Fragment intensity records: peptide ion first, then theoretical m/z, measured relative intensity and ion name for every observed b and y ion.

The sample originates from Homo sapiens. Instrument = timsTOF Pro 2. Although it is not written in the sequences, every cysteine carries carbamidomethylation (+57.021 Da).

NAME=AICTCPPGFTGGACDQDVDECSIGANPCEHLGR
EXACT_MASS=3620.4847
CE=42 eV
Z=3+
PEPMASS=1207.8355
|ProductMz|relative abundance|label|
|:-:|:-:|:-:|
|345.224|69|y(3)|
|606.237|38|b(5)|
|611.326|100|y(5)|
|868.409|85|y(7)|
|1162.502|60|b(11)|
|1223.595|65|y(11)|
|1230.502|17|y(22)(2+)|

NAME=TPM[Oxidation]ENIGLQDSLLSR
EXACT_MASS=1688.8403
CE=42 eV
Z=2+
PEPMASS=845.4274
|ProductMz|relative abundance|label|
|:-:|:-:|:-:|
|346.143|78|b(3)|
|375.235|36|y(3)|
|475.186|67|b(4)|
|575.351|23|y(5)|
|589.229|100|b(5)|
|690.378|42|y(6)|
|702.313|75|b(6)|
|759.334|45|b(7)|
|818.437|59|y(7)|
|931.521|69|y(8)|
|988.542|55|y(9)|
|1101.626|41|y(10)|
|1215.669|14|y(11)|
|1344.712|29|y(12)|
|1515.736|9|b(14)|

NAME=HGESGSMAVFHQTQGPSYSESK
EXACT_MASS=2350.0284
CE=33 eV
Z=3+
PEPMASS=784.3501
|ProductMz|relative abundance|label|
|:-:|:-:|:-:|
|411.162|14|b(4)|
|468.184|38|b(5)|
|613.283|34|y(5)|
|634.777|89|b(12)(2+)|
|685.301|82|b(13)(2+)|
|686.256|100|b(7)|
|748.344|94|y(13)(2+)|
|757.293|46|b(8)|
|797.368|44|y(7)|
|797.878|52|y(14)(2+)|
|854.389|55|y(8)|
|856.362|5|b(9)|
|869.884|61|b(17)(2+)|
|970.944|68|y(18)(2+)|
|982.448|31|y(9)|
|1003.430|71|b(10)|
|1014.460|35|y(19)(2+)|
|1078.981|47|y(20)(2+)|
|1107.492|56|y(21)(2+)|
|1211.554|80|y(11)|

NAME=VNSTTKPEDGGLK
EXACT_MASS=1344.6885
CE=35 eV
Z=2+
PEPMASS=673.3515
|ProductMz|relative abundance|label|
|:-:|:-:|:-:|
|301.151|3|b(3)|
|317.218|28|y(3)|
|374.240|15|y(4)|
|489.267|80|y(5)|
|503.246|33|b(5)|
|618.309|15|y(6)|
|631.341|30|b(6)|
|715.362|100|y(7)|
|728.394|35|b(7)|
|843.457|46|y(8)|
|944.505|34|y(9)|
|1045.552|50|y(10)|
|1086.506|48|b(11)|
|1132.584|12|y(11)|
|1199.590|8|b(12)|
|1246.627|15|y(12)|

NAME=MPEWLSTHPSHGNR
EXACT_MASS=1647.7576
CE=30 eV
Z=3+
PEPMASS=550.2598
|ProductMz|relative abundance|label|
|:-:|:-:|:-:|
|334.167|72|y(6)(2+)|
|346.183|44|y(3)|
|358.143|35|b(3)|
|402.697|72|y(7)(2+)|
|453.220|55|y(8)(2+)|
|483.242|27|y(4)|
|496.736|44|y(9)(2+)|
|553.279|19|y(10)(2+)|
|570.274|47|y(5)|
|646.318|42|y(11)(2+)|
|652.298|47|b(11)(2+)|
|657.307|36|b(5)|
|667.327|100|y(6)|
|710.839|70|y(12)(2+)|
|759.366|57|y(13)(2+)|
|804.386|32|y(7)|
|845.386|17|b(7)|
|905.434|29|y(8)|
|992.466|41|y(9)|
|1105.550|18|y(10)|

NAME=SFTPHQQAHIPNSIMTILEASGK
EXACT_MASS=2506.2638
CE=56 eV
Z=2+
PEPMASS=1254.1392
|ProductMz|relative abundance|label|
|:-:|:-:|:-:|
|362.203|100|y(4)|
|491.246|96|y(5)|
|604.330|70|y(6)|
|698.326|67|b(6)|
|717.414|89|y(7)|
|818.462|64|y(8)|
|826.384|79|b(7)|
|1147.564|48|b(10)|
|1360.714|26|y(13)|

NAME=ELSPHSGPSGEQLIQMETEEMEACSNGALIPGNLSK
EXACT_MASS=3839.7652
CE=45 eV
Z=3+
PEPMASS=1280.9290
|ProductMz|relative abundance|label|
|:-:|:-:|:-:|
|461.272|66|y(4)|
|518.293|85|y(5)|
|615.346|100|y(6)|
|728.430|100|y(7)|
|841.514|31|y(8)|
|960.445|49|y(18)(2+)|
|969.573|84|y(10)|
|1083.616|56|y(11)|
|1156.015|31|b(21)(2+)|
|1170.648|44|y(12)|
|1220.536|80|b(22)(2+)|
|1500.636|14|b(28)(2+)|
|1557.178|62|b(29)(2+)|
|1613.720|79|b(30)(2+)|

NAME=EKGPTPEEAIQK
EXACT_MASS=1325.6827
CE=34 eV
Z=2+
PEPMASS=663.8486
|ProductMz|relative abundance|label|
|:-:|:-:|:-:|
|388.255|100|y(3)|
|412.219|74|b(4)|
|459.293|92|y(4)|
|513.267|66|b(5)|
|588.335|49|y(5)|
|717.378|37|y(6)|
|814.430|54|y(7)|
|915.478|79|y(8)|
|939.442|51|b(9)|
|1012.531|63|y(9)|
|1052.526|26|b(10)|
|1069.552|92|y(10)|
|1180.584|30|b(11)|

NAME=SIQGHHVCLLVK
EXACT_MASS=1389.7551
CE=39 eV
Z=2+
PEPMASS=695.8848
|ProductMz|relative abundance|label|
|:-:|:-:|:-:|
|359.265|70|y(3)|
|523.262|100|b(5)|
|632.380|52|y(5)|
|660.321|39|b(6)|
|731.448|56|y(6)|
|759.390|67|b(7)|
|868.507|74|y(7)|
|919.420|49|b(8)|
|1005.566|33|y(8)|
|1032.504|28|b(9)|
|1062.588|44|y(9)|
|1145.588|47|b(10)|
|1190.646|67|y(10)|
|1244.657|29|b(11)|

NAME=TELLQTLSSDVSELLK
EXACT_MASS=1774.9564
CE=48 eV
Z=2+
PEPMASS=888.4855
|ProductMz|relative abundance|label|
|:-:|:-:|:-:|
|231.098|75|b(2)|
|260.197|86|y(2)|
|344.182|68|b(3)|
|373.281|90|y(3)|
|457.266|89|b(4)|
|589.356|81|y(5)|
|686.372|46|b(6)|
|688.424|38|y(6)|
|799.456|18|b(7)|
|803.451|60|y(7)|
|886.488|100|b(8)|
|890.483|50|y(8)|
|977.515|85|y(9)|
|1090.599|15|y(10)|
|1191.647|63|y(11)|
|1319.705|59|y(12)|
|1432.789|49|y(13)|